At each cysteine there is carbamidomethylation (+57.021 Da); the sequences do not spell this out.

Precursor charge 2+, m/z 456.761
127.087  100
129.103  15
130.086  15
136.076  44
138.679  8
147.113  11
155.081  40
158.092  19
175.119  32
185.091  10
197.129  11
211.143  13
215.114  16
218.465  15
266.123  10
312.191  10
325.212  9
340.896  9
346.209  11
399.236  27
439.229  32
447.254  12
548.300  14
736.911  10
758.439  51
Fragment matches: [(147.11, "y1 +K"), (346.21, "y3 +AQ"), (447.25, "y4 +T"), (548.30, "y5 +T"), (758.44, "y7 +PL"), (155.08, "b2 +GP"), (129.10, "y1-H2O"), (130.09, "y1-NH3"), (127.09, "a2"), (211.14, "int PL"), (312.19, "int PLT")]
Call: GPPLTTAQK (0.99)
Formula: C40H69N11O13 | Calculated monoisotopic mass: 911.5076 Da | Share of listed intensity explained: 54% | Backbone bonds with an ion: 5 of 8 | From protein: Transcriptional corepressor Cyc8 (KXV57_005783, A0A229X907) | Location: 38-46 | Species: Aspergillus fumigatus

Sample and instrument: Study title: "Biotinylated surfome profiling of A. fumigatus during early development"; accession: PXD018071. The sample was sourced from Aspergillus fumigatus CEA10. Sample conditions: strain: CEA10; extract: SDS buffer extract. The protein sample was treated with trypsin for digestion. Which instrument? Q Exactive HF.